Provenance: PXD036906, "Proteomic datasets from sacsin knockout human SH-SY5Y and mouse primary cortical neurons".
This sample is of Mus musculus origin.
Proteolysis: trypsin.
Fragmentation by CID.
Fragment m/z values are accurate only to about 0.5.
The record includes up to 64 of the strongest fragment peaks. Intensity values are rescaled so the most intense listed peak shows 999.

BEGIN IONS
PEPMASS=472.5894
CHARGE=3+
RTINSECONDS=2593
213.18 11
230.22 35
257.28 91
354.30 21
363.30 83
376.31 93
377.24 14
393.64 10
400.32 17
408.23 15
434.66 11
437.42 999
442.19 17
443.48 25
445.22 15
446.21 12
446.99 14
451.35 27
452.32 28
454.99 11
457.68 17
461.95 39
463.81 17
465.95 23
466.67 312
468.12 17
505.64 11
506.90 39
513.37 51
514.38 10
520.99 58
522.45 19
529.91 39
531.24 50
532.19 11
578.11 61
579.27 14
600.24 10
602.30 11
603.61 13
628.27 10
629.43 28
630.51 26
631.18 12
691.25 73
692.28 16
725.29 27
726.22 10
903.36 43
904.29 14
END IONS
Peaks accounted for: [(466.67, "precursor-H2O 3+"), (376.31, "y1"), (257.28, "y2 2+"), (363.30, "y4 2+"), (691.25, "b4"), (520.99, "b7 2+"), (513.37, "y2"), (531.24, "b3"), (903.36, "b6"), (452.32, "b6 2+"), (725.29, "y4"), (354.30, "y4-H2O 2+"), (692.28, "b4 13C"), (904.29, "b6 13C"), (377.24, "y1 13C"), (532.19, "b3 13C"), (514.38, "y2 13C"), (726.22, "y4 13C")]
Ranking:
  (tmt)-GLMC(cam)PDHK(tmt) 0.99
Formula: C55[13C]8H104N14[15N]2O16S2
Precursor mass error: -0.2 ppm
Matched intensity: 38%
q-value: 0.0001
Stretches of unproven order: G1-M3, P5-D6